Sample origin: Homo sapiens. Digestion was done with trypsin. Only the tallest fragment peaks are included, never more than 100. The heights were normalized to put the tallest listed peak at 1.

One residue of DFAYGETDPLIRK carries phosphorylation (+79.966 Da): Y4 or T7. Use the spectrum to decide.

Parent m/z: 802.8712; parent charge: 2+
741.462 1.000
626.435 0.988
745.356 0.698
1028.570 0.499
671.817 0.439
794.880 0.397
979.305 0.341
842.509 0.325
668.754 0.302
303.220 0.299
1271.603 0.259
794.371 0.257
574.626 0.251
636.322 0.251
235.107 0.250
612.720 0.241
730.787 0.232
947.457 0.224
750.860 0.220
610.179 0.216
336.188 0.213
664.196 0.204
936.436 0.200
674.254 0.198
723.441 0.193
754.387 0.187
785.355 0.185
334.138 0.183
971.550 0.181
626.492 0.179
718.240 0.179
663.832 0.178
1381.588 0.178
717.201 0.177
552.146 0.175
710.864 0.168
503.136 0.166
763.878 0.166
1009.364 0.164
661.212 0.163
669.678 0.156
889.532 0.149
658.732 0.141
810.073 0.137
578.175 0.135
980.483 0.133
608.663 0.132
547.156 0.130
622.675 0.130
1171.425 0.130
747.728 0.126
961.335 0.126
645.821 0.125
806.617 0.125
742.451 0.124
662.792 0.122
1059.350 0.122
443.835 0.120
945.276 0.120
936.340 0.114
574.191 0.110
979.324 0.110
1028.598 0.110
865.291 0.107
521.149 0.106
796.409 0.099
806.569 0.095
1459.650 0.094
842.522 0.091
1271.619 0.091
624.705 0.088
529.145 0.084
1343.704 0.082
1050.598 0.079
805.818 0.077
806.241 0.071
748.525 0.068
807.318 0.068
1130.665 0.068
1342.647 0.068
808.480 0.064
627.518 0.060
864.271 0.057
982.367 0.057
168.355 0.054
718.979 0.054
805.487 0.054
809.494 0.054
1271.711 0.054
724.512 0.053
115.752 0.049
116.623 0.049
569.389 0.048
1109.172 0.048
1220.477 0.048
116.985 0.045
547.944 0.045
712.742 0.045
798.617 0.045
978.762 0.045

The modified residue is Y4: DFAY[Phospho]GETDPLIRK. What is seen for y7 at 842.509, y8 at 971.550 and y9 at 1028.570 fits Y4 and does not fit T7.

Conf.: 99%
Fragment matches: {"y6": 741.462, "y5": 626.435, "y12++": 745.356, "y9": 1028.570, "y11++": 671.817, "b8": 979.305, "y7": 842.509, "y10": 1271.603, "a2": 235.107, "y6-H2O": 723.441, "b3": 334.138, "y8": 971.550, "b10-H2O": 1171.425, "y11": 1342.647, "b7": 864.271}